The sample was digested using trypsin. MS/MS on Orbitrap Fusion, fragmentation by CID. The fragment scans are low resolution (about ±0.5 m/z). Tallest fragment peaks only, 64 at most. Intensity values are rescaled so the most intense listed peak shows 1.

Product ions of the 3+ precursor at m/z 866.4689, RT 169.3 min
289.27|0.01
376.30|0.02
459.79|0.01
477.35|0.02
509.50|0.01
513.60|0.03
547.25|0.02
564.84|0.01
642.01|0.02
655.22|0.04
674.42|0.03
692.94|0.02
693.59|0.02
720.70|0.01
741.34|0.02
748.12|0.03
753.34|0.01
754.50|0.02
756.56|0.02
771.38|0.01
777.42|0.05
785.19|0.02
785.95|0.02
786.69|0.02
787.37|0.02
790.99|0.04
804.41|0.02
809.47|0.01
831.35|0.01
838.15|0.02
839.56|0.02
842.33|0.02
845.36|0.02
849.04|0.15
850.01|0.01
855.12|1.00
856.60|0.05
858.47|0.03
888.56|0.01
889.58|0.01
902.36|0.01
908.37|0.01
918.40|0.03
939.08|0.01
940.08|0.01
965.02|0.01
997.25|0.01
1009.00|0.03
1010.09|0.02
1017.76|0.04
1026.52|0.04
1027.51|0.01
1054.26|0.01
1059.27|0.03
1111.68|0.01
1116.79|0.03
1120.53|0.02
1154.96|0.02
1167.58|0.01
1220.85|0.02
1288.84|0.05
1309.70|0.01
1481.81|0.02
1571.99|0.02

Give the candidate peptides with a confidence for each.
[+229.1629]-LFGEELVVGDPWPAALSQVAGGR (prob. 99%)

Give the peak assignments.
655.22 → y13^2
674.42 → y7
790.99 → y16^2
858.47 → y9
918.40 → b6
1026.52 → y11
1027.51 → y11+i
1116.79 → b8
1288.84 → b10